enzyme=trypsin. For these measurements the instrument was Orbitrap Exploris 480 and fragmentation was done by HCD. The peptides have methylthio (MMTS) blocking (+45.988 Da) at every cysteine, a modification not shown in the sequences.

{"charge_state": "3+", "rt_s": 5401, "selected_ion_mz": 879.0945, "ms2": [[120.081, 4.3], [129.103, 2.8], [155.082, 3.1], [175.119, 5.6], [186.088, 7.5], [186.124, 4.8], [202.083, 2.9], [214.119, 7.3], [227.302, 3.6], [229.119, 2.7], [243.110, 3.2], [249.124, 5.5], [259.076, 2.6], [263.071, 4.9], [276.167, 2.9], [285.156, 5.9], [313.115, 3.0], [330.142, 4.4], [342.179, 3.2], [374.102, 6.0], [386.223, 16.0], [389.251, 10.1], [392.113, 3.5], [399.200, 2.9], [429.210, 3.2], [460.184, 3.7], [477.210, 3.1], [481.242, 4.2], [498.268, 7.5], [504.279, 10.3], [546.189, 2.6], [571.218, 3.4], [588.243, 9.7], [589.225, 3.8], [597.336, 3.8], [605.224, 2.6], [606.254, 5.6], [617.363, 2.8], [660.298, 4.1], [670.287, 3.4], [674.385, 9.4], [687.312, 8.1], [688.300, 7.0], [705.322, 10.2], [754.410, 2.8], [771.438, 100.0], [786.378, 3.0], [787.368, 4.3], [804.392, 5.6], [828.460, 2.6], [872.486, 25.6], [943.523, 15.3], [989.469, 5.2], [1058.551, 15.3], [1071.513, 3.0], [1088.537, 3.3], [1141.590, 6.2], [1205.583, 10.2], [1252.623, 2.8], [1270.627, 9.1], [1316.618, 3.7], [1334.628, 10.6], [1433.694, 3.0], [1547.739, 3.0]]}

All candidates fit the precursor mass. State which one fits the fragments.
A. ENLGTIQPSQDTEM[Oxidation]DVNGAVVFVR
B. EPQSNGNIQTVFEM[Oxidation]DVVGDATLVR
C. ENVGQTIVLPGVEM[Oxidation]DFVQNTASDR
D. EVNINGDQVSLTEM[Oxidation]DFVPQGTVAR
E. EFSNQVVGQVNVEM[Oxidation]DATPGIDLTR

E. Totals of matched b and y ions: 1 for A, 2 for B, 1 for C, 3 for D and 20 for E.

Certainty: confident, 99%
Ion assignments:
175.119 → y1
276.167 → y2
389.251 → y3
504.279 → y4
617.363 → y5
674.385 → y6
771.438 → y7
386.223 → y7(2+)
872.486 → y8
943.523 → y9
1058.551 → y10
1205.583 → y11
1334.628 → y12
1433.694 → y13
1547.739 → y14
606.254 → b5
705.322 → b6
804.392 → b7
989.469 → b9
1088.537 → b10
186.124 → y3-18(2+)
754.410 → y7-17
1141.590 → y11-64
1270.627 → y12-64
1316.618 → y12-18
460.184 → b4-18
588.243 → b5-18
589.225 → b5-17
687.312 → b6-18
688.300 → b6-17
786.378 → b7-18
787.368 → b7-17
1071.513 → b10-17
249.124 → a2
155.082 → internal PG
186.088 → internal GQ
202.083 → internal SN
214.119 → internal VN
229.119 → internal VE
243.110 → internal NQ
263.071 → internal M[Oxidation]D
285.156 → internal VGQ
330.142 → internal SNQ
342.179 → internal NQV
374.102 → internal EM[Oxidation]D-18
392.113 → internal EM[Oxidation]D
399.200 → internal GQVN
429.210 → internal SNQV
477.210 → internal FSNQ
120.081 → F immonium